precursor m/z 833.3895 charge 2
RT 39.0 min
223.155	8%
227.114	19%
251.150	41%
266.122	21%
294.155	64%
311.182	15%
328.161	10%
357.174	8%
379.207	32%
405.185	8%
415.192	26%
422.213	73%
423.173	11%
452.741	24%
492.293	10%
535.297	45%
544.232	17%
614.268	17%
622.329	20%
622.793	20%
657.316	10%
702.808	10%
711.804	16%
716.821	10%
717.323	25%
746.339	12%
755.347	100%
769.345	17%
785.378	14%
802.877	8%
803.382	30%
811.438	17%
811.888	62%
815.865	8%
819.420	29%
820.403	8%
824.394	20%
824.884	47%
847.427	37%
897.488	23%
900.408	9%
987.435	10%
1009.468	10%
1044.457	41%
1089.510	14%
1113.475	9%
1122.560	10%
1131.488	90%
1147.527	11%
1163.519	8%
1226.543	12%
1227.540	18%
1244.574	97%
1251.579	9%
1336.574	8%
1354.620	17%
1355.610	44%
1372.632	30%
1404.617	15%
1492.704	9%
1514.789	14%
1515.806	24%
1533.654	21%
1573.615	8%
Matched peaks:
227.11,y2
266.12,internal HQ
294.16,b2
328.16,y3
357.17,internal DQL
379.21,internal HQL
405.19,b3-17
415.19,y4
422.21,b3
535.30,b4
544.23,y5
622.33,b5
622.79,y12(2+)
657.32,y6
746.34,y14-18(2+)
755.35,y14(2+)
785.38,y7
824.39,p-18(2+)
824.88,p-17(2+)
900.41,y8
987.44,y9
1009.47,b9
1044.46,y10
1113.48,y11-18
1122.56,b10
1131.49,y11
1227.54,y12-17
1244.57,y12
1354.62,y13-18
1355.61,y13-17
1372.63,y13
1492.70,b14-18
Call: [+43.0058]-LHQLSGSDQLESTAH
Chance of being right: 99%
Competing matches: none close
Formula: C68H108N22O27
Error: -6.6 ppm
Cleavages seen: 13 of 14
Species: Homo sapiens
Observed mass: 1664.764 Da
Residues whose order the peaks leave open: A14-H15

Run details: Sample from Homo sapiens. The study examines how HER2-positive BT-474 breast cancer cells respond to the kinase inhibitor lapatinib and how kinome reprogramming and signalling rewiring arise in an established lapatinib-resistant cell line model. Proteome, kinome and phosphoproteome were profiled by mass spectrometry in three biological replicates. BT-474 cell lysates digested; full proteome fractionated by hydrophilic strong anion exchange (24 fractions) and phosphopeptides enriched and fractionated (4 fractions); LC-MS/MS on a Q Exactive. The sample: strain: BT-474; material: cultured breast cancer cells; extract: full proteome, hydrophilic strong anion exchange fractionation; fraction: 15. Fragmentation: HCD.